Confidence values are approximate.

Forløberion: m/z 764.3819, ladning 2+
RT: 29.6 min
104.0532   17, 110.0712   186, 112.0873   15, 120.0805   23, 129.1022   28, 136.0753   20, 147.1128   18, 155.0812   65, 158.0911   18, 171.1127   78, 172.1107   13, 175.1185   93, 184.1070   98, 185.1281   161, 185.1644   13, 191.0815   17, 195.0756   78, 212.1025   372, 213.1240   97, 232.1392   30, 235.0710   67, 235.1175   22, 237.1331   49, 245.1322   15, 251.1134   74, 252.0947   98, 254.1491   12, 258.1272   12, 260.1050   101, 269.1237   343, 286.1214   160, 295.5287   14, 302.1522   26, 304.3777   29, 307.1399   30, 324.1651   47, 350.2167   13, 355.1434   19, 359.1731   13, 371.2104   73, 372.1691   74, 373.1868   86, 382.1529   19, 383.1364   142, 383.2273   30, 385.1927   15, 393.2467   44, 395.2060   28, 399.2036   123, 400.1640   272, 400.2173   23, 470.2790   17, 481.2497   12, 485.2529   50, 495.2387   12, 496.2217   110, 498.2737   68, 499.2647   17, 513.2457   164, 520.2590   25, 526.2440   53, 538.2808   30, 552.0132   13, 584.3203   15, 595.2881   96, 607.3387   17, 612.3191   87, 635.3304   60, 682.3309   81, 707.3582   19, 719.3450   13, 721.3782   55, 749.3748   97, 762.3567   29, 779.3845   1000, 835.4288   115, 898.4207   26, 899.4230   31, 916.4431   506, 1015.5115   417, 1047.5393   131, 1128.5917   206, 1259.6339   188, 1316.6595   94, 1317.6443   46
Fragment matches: {"104.05": "M immonium", "110.07": "H immonium", "112.09": "R-NH3 immonium", "136.08": "Y immonium", "155.08": "int. PG", "158.09": "y1-NH3", "175.12": "y1", "184.11": "a2", "195.08": "b2-NH3", "212.10": "b2", "232.14": "y2", "235.12": "int. HP", "237.13": "int. VH", "245.13": "int. MI", "251.11": "b3-H2O", "252.09": "b3-NH3", "254.15": "int. PGV", "269.12": "b3", "286.12": "int. PGM", "302.15": "int. GMI", "350.22": "int. IVH", "372.17": "a4", "382.15": "b4-H2O", "383.14": "b4-NH3", "395.21": "y3", "399.20": "int. PGMI", "400.16": "b4", "485.25": "a5", "495.24": "b5-H2O", "496.22": "b5-NH3", "498.27": "int. PGMIV", "513.25": "b5", "526.24": "y4", "584.32": "a6", "595.29": "b6-NH3", "612.32": "b6", "635.33": "int. PGMIVH", "682.33": "y6", "707.36": "y13++", "721.38": "a7", "749.37": "b7", "762.36": "y7-NH3", "779.38": "y7", "899.42": "y8-NH3", "916.44": "y8", "1015.51": "y9", "1128.59": "y10", "1259.63": "y11", "1316.66": "y12"}
Putative peptide: NPGMIVHPGVMYGR - 99%
PTMs: none
Molecular formula: C67H106N20O17S2
Error: +0.4 ppm
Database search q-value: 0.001
Observed mass: 1526.749 Da
Order taken from the database: G9-V10

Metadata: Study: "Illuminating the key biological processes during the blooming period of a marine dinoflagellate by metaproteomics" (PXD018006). Organism(s): Prorocentrum donghaiense. Recorded for this sample: material: cells (field phytoplankton); setting: coastal sea, dinoflagellate bloom area; extract: tryptic peptides, high-pH reversed-phase fraction. Proteolysis was carried out with trypsin. Fragmentation by HCD; spectra measured on Q Exactive HF.